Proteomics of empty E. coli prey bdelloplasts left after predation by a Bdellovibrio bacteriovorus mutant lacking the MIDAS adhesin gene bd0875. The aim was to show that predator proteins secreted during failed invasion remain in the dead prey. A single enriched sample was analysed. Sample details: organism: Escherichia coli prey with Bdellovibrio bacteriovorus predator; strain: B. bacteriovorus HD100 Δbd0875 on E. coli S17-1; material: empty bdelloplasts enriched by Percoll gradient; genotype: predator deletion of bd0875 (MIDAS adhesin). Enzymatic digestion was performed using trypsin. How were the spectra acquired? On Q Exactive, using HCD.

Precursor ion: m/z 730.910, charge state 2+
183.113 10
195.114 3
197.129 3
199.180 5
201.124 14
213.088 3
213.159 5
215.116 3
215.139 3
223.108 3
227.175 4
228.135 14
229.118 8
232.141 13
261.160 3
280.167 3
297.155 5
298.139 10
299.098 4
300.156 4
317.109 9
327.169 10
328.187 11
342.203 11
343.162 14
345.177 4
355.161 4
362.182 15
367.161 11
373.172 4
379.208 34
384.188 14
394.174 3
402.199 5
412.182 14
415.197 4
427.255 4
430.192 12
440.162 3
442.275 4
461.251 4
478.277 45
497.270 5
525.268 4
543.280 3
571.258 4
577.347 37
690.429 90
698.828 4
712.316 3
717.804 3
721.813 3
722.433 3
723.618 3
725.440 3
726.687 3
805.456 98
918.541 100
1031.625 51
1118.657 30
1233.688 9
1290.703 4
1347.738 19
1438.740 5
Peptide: LGGN[Deamidated]SLLDLVVFGR (0.99)
Modifications: deamidation on N4
Elemental formula: C66H109N17O20
Monoisotopic mass: 1459.8035 Da
Bond coverage: 12 of 13
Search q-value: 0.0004
Neutral mass: 1459.805 Da
Stretches of unproven order: G13-R14
Fragment matches:
183.113 10 SL-H2O internal
195.114 3 ?
197.129 3 ?
199.180 5 LL-CO internal
201.124 14 SL internal
213.088 3 ?
213.159 5 LV internal
215.116 3 y2-NH3
215.139 3 ?
223.108 3 ?
227.175 4 LL internal
228.135 14 b3
229.118 8 LD internal
232.141 13 y2
261.160 3 ?
280.167 3 ?
297.155 5 ?
298.139 10 ?
299.098 4 ?
300.156 4 ?
317.109 9 GGN[Deamidated]S internal
327.169 10 ?
328.187 11 DLV internal
342.203 11 LLD internal
343.162 14 b4
345.177 4 ?
355.161 4 ?
362.182 15 y3-NH3
367.161 11 ?
373.172 4 GN[Deamidated]SL internal
379.208 34 y3
384.188 14 ?
394.174 3 ?
402.199 5 a5
412.182 14 b5-H2O
415.197 4 ?
427.255 4 DLVV internal
430.192 12 b5
440.162 3 ?
442.275 4 ?
461.251 4 y4-NH3
478.277 45 y4
497.270 5 ?
525.268 4 b6-H2O
543.280 3 b6
571.258 4 ?
577.347 37 y5
690.429 90 y6
698.828 4 ?
712.316 3 ?
717.804 3 ?
721.813 3 ?
722.433 3 ?
723.618 3 ?
725.440 3 ?
726.687 3 ?
805.456 98 y7
918.541 100 y8
1031.625 51 y9
1118.657 30 y10
1233.688 9 y11
1290.703 4 y12
1347.738 19 y13
1438.740 5 ?